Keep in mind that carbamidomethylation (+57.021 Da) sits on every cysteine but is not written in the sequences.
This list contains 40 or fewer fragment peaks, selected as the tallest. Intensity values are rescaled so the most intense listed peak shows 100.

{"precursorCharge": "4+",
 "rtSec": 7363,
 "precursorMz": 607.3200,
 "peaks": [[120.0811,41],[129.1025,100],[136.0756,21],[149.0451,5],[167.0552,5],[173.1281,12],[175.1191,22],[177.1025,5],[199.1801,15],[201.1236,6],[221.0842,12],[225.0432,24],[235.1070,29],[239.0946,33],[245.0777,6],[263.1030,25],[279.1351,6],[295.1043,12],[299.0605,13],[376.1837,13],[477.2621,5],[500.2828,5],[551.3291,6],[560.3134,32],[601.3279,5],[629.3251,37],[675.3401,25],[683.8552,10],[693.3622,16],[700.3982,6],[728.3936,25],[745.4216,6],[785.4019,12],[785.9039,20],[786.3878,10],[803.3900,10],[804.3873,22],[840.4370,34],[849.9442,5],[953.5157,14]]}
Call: TRLEEVKGFFSSLKEN[Deamidated]GSQLR, 90%
Mods: deamidation on N16; Elemental formula: C106H172N30O35; Theoretical neutral mass: 2425.2601 Da; Cleavages seen: 9 of 20; Protein: Endoplasmic reticulum aminopeptidase 1 (ERAP1, Q9NZ08); Protein positions: 886-906; Species: Homo sapiens; Residues the ladder does not order: T1-E4, G8-F9, F10-K14, G17-L20
What each peak is:
- Imm-F, 120.08
- y1, 175.12
- b4, 500.28
- y5, 560.31
- a5, 601.33
- b5, 629.33
- y6, 675.34
- y12^2+, 683.86
- a6, 700.40
- b6, 728.39
- y14^2+, 785.90
- y7, 804.39
- y15^2+, 849.94

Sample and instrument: Sample source (organism): Homo sapiens. Conditions of this sample: material: peripheral blood mononuclear cells; treatment: inflammatory stimulation plus dexamethasone; extract: cytoplasmic proteins. Digestion enzyme: trypsin. Peptide fragmentation: HCD.